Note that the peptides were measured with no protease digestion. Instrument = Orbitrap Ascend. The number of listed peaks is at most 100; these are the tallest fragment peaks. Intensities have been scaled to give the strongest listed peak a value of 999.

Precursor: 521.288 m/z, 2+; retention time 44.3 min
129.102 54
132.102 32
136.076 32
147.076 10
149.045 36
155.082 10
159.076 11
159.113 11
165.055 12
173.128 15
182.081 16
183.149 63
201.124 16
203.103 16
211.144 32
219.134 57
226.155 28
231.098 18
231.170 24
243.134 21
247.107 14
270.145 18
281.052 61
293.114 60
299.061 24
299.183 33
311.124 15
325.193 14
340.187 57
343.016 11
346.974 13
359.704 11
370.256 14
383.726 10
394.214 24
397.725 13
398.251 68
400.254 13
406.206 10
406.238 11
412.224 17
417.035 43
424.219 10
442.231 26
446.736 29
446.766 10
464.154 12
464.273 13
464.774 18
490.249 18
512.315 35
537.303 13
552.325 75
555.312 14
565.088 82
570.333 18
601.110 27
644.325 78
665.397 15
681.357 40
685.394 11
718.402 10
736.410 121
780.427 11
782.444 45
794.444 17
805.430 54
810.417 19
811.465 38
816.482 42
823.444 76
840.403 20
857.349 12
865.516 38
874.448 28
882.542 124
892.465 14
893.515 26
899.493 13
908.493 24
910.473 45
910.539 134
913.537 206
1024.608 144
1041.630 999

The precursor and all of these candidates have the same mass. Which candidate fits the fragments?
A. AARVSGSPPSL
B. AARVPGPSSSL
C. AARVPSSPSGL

B. For the b and y ions, the match counts are 9 for A, 13 for B and 6 for C.

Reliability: secure, 99%
Explained peaks: [(132.102, "y1"), (201.124, "y2-H2O"), (219.134, "y2"), (299.183, "b3"), (325.193, "b7^2"), (359.704, "b8-H2O^2"), (370.256, "a4"), (398.251, "b4"), (412.224, "b9^2"), (446.736, "b10-H2O^2"), (490.249, "y5"), (552.325, "b6"), (644.325, "y7"), (718.402, "b8-H2O"), (736.410, "b8"), (805.430, "b9-H2O"), (823.444, "b9"), (892.465, "b10-H2O"), (899.493, "y9"), (910.473, "b10")]
Another precursor seems to contribute: KPSEKIQVL, charge 2, m/z 521.32; its peaks: b2 226.155, y2 231.170, b4 442.231, b7 811.465, y7 816.482, b8 910.539, y8 913.537